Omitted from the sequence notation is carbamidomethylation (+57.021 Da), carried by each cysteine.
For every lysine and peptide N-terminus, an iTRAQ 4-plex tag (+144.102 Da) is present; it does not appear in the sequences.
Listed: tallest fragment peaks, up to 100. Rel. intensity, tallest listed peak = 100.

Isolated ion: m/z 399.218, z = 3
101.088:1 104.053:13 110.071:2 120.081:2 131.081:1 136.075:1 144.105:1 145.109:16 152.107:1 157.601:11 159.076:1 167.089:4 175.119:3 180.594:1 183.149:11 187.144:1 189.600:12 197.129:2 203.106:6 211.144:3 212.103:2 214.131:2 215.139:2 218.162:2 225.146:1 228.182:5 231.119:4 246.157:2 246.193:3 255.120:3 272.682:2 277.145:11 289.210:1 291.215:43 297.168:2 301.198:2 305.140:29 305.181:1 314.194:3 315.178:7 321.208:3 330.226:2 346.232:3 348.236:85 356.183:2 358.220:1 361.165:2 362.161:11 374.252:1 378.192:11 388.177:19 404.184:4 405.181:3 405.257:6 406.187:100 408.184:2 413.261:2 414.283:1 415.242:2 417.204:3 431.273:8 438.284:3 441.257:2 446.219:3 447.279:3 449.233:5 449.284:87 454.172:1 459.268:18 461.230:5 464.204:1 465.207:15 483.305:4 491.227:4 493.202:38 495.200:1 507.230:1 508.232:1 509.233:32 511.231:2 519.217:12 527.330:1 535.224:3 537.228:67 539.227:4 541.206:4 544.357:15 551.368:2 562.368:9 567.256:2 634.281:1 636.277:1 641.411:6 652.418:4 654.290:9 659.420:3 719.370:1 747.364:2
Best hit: CTMPLTGK
Est. probability: 0.99
Explained intensity: 69%
Bond coverage: 7 of 7
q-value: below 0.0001
Residues the ladder does not order: none
Peak labels: [(291.22, "y1 +K"), (348.24, "y2 +G"), (449.28, "y3 +T"), (225.15, "y3++"), (562.37, "y4 +L"), (659.42, "y5 +P"), (305.14, "b1 +C"), (406.19, "b2 +T"), (537.23, "b3 +M"), (634.28, "b4 +P"), (747.36, "b5 +L"), (330.23, "y2-H2O"), (431.27, "y3-H2O"), (544.36, "y4-H2O"), (272.68, "y4-H2O++"), (641.41, "y5-H2O"), (321.21, "y5-H2O++"), (388.18, "b2-H2O"), (519.22, "b3-H2O"), (277.15, "a1"), (378.19, "a2"), (509.23, "a3"), (719.37, "a5"), (131.08, "int. TG-CO"), (159.08, "int. TG"), (183.15, "int. PL-CO"), (187.14, "int. LT-CO"), (197.13, "int. LT-H2O"), (211.14, "int. PL"), (215.14, "int. LT"), (104.05, "M immonium"), (145.11, "cleaved tag")]

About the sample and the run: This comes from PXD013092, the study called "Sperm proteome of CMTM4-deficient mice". The material is from Mus musculus. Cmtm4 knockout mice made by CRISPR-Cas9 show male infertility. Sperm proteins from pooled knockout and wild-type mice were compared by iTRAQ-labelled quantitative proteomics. Recorded for this sample: material: sperm; itraq mix: Cmtm4 knockout and wild type. The protease used was trypsin. Recorded on Q Exactive.